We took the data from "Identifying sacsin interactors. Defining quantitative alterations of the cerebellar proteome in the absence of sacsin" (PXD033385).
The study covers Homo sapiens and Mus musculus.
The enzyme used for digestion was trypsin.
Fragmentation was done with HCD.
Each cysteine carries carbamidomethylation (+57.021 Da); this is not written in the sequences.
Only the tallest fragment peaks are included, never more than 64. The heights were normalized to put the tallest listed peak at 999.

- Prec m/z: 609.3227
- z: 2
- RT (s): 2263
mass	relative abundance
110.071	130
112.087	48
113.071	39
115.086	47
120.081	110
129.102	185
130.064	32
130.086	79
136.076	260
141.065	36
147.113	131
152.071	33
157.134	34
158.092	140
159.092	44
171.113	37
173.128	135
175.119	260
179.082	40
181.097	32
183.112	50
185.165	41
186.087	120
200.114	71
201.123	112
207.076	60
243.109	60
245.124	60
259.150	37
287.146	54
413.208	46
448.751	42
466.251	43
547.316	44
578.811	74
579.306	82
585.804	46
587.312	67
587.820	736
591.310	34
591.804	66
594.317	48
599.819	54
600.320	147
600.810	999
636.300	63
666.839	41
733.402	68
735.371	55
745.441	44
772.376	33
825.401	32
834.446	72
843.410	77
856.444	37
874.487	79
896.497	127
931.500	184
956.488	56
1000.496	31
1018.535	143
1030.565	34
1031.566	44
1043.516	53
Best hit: (+43.01)-RSPTWTALSR
Certainty: very likely
Molecular formula: C52H84N18O16
Bond coverage: 9 of 9
Stretches of unproven order: none
Interpreted peaks: 112.087 Imm-R-NH3, 158.092 y(1)-NH3, 159.092 Imm-W, 173.128 LS-CO internal, 175.119 y(1), 183.112 LS-H2O internal, 200.114 b(1), 201.123 LS internal, 245.124 y(2)-NH3, 259.150 a(2), 287.146 b(2), 413.208 b(7)-H2O++, 466.251 y(8)++, 547.316 y(5), 600.320 precursor-H2O++, 600.810 precursor-NH3++, 733.402 y(6), 772.376 b(6), 825.401 b(7)-H2O, 834.446 y(7), 843.410 b(7), 931.500 y(8), 956.488 b(8), 1018.535 y(9), 1043.516 b(9)